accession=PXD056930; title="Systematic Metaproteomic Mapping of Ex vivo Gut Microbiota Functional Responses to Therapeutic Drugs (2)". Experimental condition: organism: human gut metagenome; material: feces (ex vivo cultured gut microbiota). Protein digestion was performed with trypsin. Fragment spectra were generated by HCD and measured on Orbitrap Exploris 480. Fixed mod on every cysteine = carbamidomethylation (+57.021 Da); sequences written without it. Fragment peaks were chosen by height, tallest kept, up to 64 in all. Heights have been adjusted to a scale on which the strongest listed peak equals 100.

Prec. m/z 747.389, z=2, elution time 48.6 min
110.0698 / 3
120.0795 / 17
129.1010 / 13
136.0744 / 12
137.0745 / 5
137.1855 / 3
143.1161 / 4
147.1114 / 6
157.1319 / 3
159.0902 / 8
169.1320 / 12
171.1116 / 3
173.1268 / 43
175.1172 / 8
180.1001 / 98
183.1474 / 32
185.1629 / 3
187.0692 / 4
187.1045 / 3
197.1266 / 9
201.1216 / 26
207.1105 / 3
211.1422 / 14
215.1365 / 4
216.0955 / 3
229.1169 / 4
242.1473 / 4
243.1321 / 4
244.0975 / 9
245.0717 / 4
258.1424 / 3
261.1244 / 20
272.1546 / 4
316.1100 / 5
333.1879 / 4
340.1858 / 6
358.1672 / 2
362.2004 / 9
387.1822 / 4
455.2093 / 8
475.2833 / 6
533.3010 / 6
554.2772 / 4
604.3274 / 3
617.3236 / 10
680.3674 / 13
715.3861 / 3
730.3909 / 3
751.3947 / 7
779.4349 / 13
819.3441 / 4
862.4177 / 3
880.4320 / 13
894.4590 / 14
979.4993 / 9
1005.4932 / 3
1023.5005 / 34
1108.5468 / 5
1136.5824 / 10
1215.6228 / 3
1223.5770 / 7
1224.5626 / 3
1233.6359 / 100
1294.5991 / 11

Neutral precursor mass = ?
Applying (m/z − 1.00728) × 2 yields 1492.763 Da.

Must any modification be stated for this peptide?
Yes. The peptide carries the following: oxidation on M2.

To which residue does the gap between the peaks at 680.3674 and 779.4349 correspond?
Gap 99.0675: valine (V), residue mass 99.0684.

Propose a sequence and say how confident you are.
  LM(ox)PIEDVFSITGR [0.99]

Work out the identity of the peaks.
1233.6359 is y11; 1023.5005 is y9; 261.1244 is b2; 120.0795 is Imm-F; 894.4590 is y8; 779.4349 is y7; 680.3674 is y6; 617.3236 is y11(2+); 1136.5824 is y10; 197.1266 is b2-CH4SO; 455.2093 is int. PIED; 175.1172 is y1; 533.3010 is y5; 340.1858 is int. PIE; 554.2772 is int. PIEDV; 333.1879 is y3; 1005.4932 is y9-H2O; 1215.6228 is y11-H2O; 715.3861 is p-CH4SO(2+)

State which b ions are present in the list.
b2.

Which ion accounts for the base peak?
m/z 1233.6359: y11, the last 11 residues (PIEDVFSITGR), charge 1+.

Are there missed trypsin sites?
No site was missed.